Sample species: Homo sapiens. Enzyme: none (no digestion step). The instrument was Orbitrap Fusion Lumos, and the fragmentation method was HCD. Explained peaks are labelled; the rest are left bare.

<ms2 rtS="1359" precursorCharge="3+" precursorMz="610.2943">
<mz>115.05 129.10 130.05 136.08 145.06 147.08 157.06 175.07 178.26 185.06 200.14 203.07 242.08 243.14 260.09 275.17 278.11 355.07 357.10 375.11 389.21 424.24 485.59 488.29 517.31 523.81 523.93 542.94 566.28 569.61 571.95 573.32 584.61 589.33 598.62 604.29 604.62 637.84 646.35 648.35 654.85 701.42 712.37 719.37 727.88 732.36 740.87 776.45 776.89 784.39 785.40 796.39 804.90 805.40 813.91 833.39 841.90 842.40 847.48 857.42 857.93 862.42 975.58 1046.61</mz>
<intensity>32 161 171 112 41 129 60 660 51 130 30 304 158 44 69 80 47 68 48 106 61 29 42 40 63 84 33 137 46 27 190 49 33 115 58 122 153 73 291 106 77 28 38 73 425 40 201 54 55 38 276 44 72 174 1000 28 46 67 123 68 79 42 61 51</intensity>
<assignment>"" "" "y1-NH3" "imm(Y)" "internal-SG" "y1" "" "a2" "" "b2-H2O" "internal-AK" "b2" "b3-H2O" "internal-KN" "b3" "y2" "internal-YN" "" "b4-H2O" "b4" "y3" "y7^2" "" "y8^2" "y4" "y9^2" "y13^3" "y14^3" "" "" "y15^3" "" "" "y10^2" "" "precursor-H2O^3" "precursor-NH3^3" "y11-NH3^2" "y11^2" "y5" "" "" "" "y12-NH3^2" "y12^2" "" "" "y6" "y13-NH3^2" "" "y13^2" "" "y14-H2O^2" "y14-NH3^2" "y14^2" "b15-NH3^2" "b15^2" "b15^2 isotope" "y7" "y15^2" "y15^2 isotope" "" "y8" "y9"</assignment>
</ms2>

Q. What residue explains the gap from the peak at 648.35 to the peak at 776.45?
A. Observed difference: 128.10. Matching residue: lysine (K). Residue mass: 128.09.

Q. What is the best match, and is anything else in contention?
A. DSGDYNMAKAKMKNKQ (0.99)